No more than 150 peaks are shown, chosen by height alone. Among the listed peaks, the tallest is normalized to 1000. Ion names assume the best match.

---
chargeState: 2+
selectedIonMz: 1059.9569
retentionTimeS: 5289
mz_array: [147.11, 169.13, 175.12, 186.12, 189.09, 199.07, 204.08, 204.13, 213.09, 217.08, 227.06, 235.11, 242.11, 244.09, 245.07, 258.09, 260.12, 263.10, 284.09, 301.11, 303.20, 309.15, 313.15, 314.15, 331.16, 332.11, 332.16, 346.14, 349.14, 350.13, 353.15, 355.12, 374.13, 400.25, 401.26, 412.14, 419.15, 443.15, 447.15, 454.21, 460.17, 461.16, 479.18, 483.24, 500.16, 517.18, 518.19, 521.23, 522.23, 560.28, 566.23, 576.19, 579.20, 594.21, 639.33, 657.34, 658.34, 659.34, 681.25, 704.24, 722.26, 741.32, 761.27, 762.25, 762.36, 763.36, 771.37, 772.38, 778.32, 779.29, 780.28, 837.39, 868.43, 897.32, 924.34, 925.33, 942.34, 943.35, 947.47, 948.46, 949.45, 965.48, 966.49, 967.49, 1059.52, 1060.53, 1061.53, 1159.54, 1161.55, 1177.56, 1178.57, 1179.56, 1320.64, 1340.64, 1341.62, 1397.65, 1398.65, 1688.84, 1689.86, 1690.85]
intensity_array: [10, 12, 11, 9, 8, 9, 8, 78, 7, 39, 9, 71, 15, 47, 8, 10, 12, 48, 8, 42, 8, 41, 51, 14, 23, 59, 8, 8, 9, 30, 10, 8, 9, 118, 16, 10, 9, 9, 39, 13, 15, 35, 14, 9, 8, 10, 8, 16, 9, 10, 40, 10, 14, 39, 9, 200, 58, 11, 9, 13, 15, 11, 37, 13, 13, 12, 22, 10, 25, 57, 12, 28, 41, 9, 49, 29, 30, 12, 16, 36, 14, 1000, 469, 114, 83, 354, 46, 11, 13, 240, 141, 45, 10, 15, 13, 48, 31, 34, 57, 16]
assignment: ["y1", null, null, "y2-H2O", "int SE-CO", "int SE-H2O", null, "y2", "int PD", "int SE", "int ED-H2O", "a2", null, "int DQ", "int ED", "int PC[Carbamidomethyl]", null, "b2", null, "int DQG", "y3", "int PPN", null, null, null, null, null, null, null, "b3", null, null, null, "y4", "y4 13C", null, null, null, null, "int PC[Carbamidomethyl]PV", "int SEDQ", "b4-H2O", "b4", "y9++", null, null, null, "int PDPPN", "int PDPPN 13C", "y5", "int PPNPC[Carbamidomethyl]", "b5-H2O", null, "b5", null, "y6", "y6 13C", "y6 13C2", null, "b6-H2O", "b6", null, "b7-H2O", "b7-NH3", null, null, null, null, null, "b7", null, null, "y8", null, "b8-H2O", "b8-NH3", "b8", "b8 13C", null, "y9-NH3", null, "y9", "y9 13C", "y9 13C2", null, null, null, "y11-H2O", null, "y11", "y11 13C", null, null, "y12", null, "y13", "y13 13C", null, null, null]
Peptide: DFSEDQGYPDPPNPC[Carbamidomethyl]PVGK [near certain, 99%]
Formula: C92H131N23O33S; Theoretical neutral mass: 2117.9000 Da; Order not shown by the fragments: D1-F2, P9-D10, P12-N13

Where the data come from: Species listed for the study: Macaca mulatta and Rattus norvegicus. Sample details: material: dorsolateral prefrontal cortex; time: 25.3 years of age; age group: aged; extract: heat-stable fraction, total lysate (unenriched). Digestion enzyme: trypsin. Mass spectrometer used: Q Exactive.